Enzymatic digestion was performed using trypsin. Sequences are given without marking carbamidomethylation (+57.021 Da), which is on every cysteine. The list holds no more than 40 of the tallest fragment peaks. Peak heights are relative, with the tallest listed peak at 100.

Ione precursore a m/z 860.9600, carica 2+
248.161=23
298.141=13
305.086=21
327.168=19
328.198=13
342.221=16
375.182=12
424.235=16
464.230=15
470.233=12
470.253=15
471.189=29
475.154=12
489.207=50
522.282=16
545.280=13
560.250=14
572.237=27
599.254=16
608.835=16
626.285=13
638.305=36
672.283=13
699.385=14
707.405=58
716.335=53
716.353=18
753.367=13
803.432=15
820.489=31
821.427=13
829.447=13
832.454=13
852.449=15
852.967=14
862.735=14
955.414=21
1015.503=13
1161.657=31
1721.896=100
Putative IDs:
  SGCLAAGVNAINAYIVK (confidence 90%)
PTMs: only the fixed ones
Error: +4.4 ppm
Backbone bonds with an ion: 5 of 16
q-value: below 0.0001
Residues whose order the peaks leave open: S1-A5, G7-V8, N9-A10, N12-K17
Peak labels:
* 489.207 = b5
* 560.250 = b6
* 599.254 = b7-H2O
* 707.405 = y6
* 716.335 = b8
* 820.489 = y7
* 1161.657 = y11